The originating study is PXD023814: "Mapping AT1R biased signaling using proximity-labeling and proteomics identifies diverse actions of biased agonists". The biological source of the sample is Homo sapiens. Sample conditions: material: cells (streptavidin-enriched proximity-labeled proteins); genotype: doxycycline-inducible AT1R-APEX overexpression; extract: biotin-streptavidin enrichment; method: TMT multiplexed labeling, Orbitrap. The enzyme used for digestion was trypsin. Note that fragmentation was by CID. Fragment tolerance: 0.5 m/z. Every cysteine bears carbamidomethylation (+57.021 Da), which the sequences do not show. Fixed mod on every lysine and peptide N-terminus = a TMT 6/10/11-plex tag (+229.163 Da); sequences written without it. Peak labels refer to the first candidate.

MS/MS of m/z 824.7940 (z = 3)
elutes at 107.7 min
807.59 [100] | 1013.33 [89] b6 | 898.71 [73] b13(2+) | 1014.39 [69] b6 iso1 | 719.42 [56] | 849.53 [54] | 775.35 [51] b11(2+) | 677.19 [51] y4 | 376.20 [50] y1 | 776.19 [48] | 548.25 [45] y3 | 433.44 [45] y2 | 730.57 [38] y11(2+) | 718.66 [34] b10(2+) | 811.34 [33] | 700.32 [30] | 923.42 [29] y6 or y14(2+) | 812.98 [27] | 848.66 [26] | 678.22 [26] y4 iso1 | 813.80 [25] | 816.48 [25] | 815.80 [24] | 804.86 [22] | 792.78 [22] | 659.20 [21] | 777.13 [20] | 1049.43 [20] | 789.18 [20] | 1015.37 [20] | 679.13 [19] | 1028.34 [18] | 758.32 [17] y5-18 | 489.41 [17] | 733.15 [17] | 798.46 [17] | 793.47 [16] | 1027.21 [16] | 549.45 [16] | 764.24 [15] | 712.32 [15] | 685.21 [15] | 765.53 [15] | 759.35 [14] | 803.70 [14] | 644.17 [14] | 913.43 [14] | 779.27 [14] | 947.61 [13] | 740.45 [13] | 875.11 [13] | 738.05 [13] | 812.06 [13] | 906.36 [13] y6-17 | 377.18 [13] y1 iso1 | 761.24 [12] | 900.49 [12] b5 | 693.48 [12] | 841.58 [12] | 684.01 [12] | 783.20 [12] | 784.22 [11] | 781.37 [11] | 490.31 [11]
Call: YFSCLIPLNVLFVEDGK [0.99]
PTMs: only the fixed ones
Formula: C111[13C]8H184N22[15N]2O30S
Monoisotopic mass: 2471.3540 Da
Precursor mass error: +2.5 ppm
Intensity explained: 39%
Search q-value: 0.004
Species: Homo sapiens
Neutral mass: 2471.360 Da
Termini: one end was not made by the enzyme
Stretches of unproven order: Y1-L5, P7-V10, F12-V13